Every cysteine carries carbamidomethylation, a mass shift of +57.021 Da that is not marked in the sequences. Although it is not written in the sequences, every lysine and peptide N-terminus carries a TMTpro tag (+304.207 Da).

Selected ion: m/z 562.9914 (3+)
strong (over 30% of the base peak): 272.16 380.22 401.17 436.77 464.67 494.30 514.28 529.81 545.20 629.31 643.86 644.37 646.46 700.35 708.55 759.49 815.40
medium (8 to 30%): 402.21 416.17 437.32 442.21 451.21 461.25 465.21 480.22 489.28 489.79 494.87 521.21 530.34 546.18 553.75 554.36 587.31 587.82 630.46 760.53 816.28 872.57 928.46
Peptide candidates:
1. DLLLLDADIEPR	99%
Modified residues: only the fixed ones
Theoretical neutral mass: 1685.9524 Da
Error: -0.0 ppm
Backbone bonds with an ion: 8 of 11
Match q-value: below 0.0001
Source protein: GMP reductase (guaB1, A0A291Q3B7)
Position in protein: 157-168
Precursor neutral mass: 1685.952 Da
Order taken from the database: D1-L3, P11-R12
Annotated peaks:
272.16 y2
401.17 y3
514.28 y4
629.31 y5
700.35 y6
815.40 y7
928.46 y8
464.67 y8^2
646.46 b3
759.49 b4
872.57 b5
494.30 b6^2
529.81 b7^2
587.31 b8^2
643.86 b9^2
708.55 b10^2
402.21 y3 isotope
630.46 y5 isotope
760.53 b4 isotope
816.28 y7 isotope

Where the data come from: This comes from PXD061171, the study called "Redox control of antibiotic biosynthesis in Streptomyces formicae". The sample originates from Streptomyces formicae. The sample: material: whole-cell biomass; medium: SFM agar; time: 5 days growth. Enzymatic digestion was performed using trypsin. The measurements used Orbitrap Eclipse as the mass spectrometer and CID for fragmentation. Fragment masses are of low resolution, good to about 0.5 m/z.